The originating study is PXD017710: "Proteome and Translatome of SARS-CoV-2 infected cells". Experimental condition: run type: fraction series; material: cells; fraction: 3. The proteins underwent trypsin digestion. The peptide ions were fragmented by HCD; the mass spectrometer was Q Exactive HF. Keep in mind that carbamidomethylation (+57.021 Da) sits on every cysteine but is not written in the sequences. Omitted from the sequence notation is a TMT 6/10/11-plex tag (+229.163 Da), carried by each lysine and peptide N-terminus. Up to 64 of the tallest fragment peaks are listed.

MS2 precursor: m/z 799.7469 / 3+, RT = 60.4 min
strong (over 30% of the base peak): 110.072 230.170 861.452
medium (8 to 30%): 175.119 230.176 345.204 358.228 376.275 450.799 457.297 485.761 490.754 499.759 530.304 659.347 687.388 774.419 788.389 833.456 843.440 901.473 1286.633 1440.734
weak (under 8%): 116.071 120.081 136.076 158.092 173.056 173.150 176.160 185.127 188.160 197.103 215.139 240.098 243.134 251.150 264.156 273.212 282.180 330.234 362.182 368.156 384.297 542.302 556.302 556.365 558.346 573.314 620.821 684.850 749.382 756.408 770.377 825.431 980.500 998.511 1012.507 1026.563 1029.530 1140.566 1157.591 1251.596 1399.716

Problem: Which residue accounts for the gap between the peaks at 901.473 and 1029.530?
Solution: That is a gap of 128.057, so it matches glutamine (Q) (residue mass 128.059).

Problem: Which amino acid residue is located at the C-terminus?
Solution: R, arginine.

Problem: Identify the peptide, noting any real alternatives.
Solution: QVTESSHLEQQLEEANAVR
Estimated probability: 0.99
Not ruled out: none found

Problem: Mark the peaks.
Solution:
* 110.072 = imm. H
* 158.092 = y1-NH3
* 175.119 = y1
* 215.139 = int LE-CO
* 230.170 = intact tag
* 243.134 = int LE
* 251.150 = int HL
* 330.234 = a1
* 358.228 = b1
* 457.297 = b2
* 490.754 = b7-H2O²⁺
* 499.759 = b7²⁺
* 530.304 = y5
* 556.302 = b8²⁺
* 558.346 = b3
* 620.821 = b9²⁺
* 659.347 = y6
* 684.850 = b10²⁺
* 687.388 = b4
* 756.408 = b5-H2O
* 770.377 = y7-H2O
* 774.419 = b5
* 788.389 = y7
* 833.456 = a6
* 843.440 = b6-H2O
* 861.452 = b6
* 901.473 = y8
* 980.500 = b7-H2O
* 998.511 = b7
* 1012.507 = y9-NH3
* 1029.530 = y9
* 1140.566 = y10-NH3
* 1157.591 = y10
* 1286.633 = y11
* 1399.716 = y12

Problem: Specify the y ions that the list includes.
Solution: y1, y5, y6, y7, y8, y9, y10, y11 and y12.

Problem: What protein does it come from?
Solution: Serine/threonine-protein kinase MRCK alpha (CDC42BPA, Q5VT25), residues 502 to 520.

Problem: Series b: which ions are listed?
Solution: b1, b2, b3, b4, b5, b6, b7, b8, b9 and b10.